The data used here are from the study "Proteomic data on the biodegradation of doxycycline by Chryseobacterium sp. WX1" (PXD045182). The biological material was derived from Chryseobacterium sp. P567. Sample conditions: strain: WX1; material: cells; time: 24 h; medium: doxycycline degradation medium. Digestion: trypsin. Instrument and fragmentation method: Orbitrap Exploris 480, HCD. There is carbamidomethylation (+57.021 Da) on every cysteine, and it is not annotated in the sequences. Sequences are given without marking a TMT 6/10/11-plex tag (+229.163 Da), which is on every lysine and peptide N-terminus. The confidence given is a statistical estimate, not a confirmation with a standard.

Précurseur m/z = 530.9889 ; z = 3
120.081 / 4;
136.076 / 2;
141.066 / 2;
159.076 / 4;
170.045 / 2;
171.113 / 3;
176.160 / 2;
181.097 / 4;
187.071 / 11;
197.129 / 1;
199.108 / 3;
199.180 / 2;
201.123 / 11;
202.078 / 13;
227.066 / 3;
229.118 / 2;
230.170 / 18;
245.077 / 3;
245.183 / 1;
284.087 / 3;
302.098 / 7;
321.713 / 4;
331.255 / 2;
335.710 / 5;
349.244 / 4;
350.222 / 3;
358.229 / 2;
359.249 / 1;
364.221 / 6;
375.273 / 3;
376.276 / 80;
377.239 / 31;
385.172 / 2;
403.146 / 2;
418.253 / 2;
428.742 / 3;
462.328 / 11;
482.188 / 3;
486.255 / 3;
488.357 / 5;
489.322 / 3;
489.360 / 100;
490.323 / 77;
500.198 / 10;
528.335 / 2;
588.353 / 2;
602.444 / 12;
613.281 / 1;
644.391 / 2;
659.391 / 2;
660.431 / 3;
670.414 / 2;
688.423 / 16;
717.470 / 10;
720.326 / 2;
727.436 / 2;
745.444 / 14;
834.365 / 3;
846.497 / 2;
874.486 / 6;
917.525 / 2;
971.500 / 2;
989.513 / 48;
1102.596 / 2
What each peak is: 489.360 (y2) | 376.276 (y1) | 490.323 (b2) | 989.513 (b7) | 377.239 (b1) | 230.170 (intact tag) | 688.423 (b4) | 745.444 (b5) | 602.444 (y3) | 201.123 (internal DI-CO) | 462.328 (a2) | 187.071 (internal GE) | 500.198 (internal PTGED) | 717.470 (y4) | 302.098 (internal GED) | 874.486 (b6) | 159.076 (internal TG) | 120.081 (imm(F)) | 181.097 (internal PT-H2O) | 349.244 (a1) | 199.108 (internal PT) | 227.066 (internal ED-H2O) | 660.431 (a4) | 245.077 (internal ED) | 171.113 (internal PT-CO) | 284.087 (internal GED-H2O) | 846.497 (a6) | 1102.596 (b8) | 971.500 (b7-H2O) | 385.172 (internal PTGE) | 670.414 (b4-H2O) | 229.118 (internal DI) | 727.436 (b5-H2O) | 403.146 (internal TGED) | 141.066 (internal TG-H2O) | 613.281 (internal PTGEDI) | 359.249 (y1-NH3) | 245.183 (y2^2+)
Best candidate: FIPTGEDIIK
Estimated confidence: 0.99
Mods: only the fixed ones; Chemical formula: C69[13C]8H125N13[15N]2O20; Calculated monoisotopic mass: 1589.9434 Da; Bonds covered: 8 of 9; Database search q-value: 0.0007; Order not fixed by the main ion series: P3-T4